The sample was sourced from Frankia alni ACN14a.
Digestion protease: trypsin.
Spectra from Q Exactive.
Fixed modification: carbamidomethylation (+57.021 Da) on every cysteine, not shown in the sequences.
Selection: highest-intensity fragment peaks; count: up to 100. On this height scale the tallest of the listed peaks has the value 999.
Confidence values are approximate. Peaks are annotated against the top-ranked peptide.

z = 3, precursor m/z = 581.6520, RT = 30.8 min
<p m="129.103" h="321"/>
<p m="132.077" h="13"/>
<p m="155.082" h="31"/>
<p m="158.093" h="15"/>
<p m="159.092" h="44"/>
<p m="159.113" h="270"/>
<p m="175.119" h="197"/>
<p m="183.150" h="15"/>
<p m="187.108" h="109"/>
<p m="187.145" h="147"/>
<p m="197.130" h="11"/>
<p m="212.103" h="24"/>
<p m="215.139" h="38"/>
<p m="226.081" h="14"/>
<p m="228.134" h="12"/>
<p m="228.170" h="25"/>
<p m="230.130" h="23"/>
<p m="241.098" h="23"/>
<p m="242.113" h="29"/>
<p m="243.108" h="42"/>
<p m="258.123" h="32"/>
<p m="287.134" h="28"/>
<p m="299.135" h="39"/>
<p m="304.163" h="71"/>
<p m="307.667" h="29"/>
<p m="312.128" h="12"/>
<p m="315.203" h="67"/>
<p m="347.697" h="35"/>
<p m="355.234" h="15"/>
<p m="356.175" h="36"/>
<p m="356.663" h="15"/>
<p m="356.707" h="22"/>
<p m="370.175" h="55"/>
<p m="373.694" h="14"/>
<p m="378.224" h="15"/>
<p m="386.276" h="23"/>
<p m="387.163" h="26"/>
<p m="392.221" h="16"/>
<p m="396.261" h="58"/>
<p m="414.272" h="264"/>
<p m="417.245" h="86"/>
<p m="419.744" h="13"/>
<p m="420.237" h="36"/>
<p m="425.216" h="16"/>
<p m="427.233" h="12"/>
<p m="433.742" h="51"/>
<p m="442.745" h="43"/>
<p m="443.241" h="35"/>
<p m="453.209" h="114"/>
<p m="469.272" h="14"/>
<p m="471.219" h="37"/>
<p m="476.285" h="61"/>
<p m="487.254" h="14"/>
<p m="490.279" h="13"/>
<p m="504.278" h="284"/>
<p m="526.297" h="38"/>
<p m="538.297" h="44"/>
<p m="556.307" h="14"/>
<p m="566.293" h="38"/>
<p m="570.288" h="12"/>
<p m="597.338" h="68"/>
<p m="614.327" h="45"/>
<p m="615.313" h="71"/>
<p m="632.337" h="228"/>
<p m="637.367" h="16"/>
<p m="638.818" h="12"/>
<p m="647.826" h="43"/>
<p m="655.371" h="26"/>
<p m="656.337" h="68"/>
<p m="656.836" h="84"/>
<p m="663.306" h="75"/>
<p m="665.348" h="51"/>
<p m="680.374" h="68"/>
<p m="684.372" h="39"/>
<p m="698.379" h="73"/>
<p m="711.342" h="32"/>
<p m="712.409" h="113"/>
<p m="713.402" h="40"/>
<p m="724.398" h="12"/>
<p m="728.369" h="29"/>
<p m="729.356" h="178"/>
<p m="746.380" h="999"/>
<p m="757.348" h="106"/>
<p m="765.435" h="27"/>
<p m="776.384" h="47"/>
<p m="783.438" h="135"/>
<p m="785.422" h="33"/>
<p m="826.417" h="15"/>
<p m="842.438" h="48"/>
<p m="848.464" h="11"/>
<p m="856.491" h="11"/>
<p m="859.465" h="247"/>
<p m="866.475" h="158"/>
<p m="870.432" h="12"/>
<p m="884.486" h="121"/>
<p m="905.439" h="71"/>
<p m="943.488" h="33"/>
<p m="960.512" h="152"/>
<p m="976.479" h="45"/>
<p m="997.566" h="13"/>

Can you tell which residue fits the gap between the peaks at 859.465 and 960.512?
Difference 101.047, in line with threonine (T) (residue mass 101.048).

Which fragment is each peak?
PG internal 155.082; y_1-NH3 158.093; a_2 159.113; y_1 175.119; b_2 187.108; TI-CO internal 187.145; VP internal 197.130; TI internal 215.139; IN internal 228.134; VK internal 228.170; PGS internal 242.113; NQ internal 243.108; y_2-NH3 287.134; PGSG internal 299.135; y_2 304.163; y_5-H2O 2+ 307.667; b_3 315.203; b_8-H2O 2+ 347.697; b_8 2+ 356.707; PGSGA internal 370.175; y_6 2+ 373.694; a_4 386.276; b_9 2+ 392.221; b_4-H2O 396.261; b_4 414.272; y_3 417.245; b_10-H2O 2+ 433.742; b_10 2+ 442.745; PGSGAT internal 471.219; y_4-NH3 487.254; b_11-H2O 2+ 490.279; y_4 504.278; b_12 2+ 556.307; y_5-H2O 614.327; y_5-NH3 615.313; y_5 632.337; b_7-H2O 637.367; b_7 655.371; y_13-H2O 2+ 656.337; y_13-NH3 2+ 656.836; y_13 2+ 665.348; y_6-H2O 728.369; y_6-NH3 729.356; y_6 746.380; b_9-H2O 765.435; b_9 783.438; y_7-NH3 842.438; a_10 856.491; y_7 859.465; b_10-H2O 866.475; b_10 884.486; y_8-NH3 943.488; y_8 960.512; b_11 997.566

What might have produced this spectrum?
1) SVKVPGSGATINQSLER (99%)